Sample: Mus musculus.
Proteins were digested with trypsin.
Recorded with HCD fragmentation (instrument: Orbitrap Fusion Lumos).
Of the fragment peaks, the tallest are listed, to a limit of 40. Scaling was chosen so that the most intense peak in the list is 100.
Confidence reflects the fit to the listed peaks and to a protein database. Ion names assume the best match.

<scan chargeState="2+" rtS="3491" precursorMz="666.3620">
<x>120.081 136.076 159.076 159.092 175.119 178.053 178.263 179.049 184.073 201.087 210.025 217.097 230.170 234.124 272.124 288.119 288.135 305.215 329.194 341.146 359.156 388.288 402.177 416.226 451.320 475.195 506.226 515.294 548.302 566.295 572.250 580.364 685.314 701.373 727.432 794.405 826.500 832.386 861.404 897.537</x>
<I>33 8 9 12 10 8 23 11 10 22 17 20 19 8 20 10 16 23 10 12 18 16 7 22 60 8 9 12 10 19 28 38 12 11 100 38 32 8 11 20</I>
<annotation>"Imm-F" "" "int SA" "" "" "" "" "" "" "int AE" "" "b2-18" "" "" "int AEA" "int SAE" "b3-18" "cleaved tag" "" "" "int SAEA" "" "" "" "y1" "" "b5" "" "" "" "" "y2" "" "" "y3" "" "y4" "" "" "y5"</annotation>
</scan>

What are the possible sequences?
FSAEAVFEK(tmtpro) (confident)